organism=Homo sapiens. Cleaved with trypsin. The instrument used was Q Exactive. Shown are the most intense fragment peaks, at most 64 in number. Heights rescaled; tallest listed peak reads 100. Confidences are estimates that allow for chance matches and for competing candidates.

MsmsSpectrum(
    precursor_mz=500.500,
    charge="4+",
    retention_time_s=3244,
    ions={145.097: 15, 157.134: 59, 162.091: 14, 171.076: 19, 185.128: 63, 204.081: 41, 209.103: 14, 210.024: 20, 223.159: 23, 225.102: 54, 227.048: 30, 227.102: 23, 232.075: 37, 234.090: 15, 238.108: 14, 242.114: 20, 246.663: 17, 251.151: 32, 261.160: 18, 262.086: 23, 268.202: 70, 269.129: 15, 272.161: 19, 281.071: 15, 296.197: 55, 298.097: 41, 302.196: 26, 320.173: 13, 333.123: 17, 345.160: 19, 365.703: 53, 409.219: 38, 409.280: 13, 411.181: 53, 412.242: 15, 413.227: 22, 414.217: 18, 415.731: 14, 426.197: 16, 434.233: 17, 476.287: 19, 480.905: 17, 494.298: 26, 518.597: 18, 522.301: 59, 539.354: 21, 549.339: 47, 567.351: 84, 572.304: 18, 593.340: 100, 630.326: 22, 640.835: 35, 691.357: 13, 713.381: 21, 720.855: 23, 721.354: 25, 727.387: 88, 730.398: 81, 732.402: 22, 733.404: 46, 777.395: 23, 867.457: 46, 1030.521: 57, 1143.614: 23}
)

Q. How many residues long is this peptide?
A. It contains 16 residues.

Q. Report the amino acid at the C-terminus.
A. Arginine (R).

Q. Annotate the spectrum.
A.
y1 +R(+10): 185.128
y2 +S: 272.161
y3 +H: 409.219
y4 +L: 522.301
y5 +A: 593.340
y6 +H: 730.398
y6^2+: 365.703
y7 +H: 867.457
y7^2+: 434.233
y8 +Y: 1030.521
y9 +I: 1143.614
y9^2+: 572.304
y10^2+ +H: 640.835
y11^2+ +C(cam): 720.855
y11^3+: 480.905
y12^2+ +L: 777.395
y12^3+: 518.597
b2 +TC(cam): 262.086
b3 +A: 333.123
y6-17: 713.381
a2: 234.090
int(C(cam)AI): 345.160
int(LC(cam)H): 411.181
int(HIY): 414.217
y11^2+ 13C: 721.354

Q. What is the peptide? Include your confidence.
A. TC(cam)AILC(cam)HIYHHALHSR(+10)
Estimated probability: 99%
Runners-up: none found

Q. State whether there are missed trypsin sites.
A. No site was missed.

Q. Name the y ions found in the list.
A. y1, y2, y3, y4, y5, y6, y7, y8, y9, y10, y11 and y12.

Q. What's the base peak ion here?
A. It is y5 at m/z 593.340: the last 5 residues (ALHSR), charge 1+.